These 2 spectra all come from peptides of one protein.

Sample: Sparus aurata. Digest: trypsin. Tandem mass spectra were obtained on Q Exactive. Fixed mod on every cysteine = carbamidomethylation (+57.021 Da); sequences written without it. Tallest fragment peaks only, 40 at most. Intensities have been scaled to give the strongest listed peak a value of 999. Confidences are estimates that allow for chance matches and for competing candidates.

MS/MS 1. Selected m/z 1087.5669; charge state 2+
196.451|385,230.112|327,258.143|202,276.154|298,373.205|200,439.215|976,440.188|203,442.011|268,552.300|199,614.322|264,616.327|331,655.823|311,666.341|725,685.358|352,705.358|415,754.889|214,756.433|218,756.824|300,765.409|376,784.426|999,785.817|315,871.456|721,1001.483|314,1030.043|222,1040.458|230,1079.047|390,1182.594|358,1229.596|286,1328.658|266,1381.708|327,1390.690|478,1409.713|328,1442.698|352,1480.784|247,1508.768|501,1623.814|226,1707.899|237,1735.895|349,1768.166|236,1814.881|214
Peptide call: DRTQIAVSPNNNVVNIYEK
Confidence in the match: secure
What each peak is:
230.11: int(TQ)
258.14: y2-H2O
276.15: y2
439.22: y3
440.19: int(PNNN)
552.30: y4
614.32: b5
655.82: b12²⁺
666.34: y5
685.36: b6
705.36: b13²⁺
754.89: b14²⁺
756.43: a7
765.41: y6
784.43: b7
871.46: b8
1030.04: y18²⁺
1079.05: precursor-NH3²⁺
1381.71: a13
1390.69: y12
1409.71: b13
1480.78: a14
1508.77: b14
1707.90: a16
1735.90: b16

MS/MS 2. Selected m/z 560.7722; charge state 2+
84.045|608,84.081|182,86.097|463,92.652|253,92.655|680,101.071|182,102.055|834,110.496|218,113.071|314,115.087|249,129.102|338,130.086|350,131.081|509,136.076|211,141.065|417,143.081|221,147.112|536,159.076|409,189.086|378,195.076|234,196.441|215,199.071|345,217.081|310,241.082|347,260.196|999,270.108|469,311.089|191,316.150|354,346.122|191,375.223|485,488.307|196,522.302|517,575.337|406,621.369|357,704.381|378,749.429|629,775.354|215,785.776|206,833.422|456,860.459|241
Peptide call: ASEEESIDLK
Confidence in the match: secure
What each peak is:
84.05: immonium E-H2O
84.08: immonium K-NH3
86.10: immonium L/I
102.06: immonium E
129.10: y1-H2O
130.09: y1-NH3
131.08: a2
141.07: b2-H2O
147.11: y1
159.08: b2
189.09: int(SE-CO)
199.07: int(SE-H2O)
217.08: int(SE)
260.20: y2
270.11: b3-H2O
316.15: int(SID)
346.12: int(SEE)
375.22: y3
488.31: y4
575.34: y5
704.38: y6
833.42: y7

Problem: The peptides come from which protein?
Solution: Actin-related protein 2/3 complex subunit (zgc:86896, A0A671UDP1).

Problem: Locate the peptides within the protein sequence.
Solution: DRTQIAVSPNNNVVNIYEK (19-37), ASEEESIDLK (308-317).

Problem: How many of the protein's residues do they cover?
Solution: The protein has 358 residues and they cover 29 of them (8%).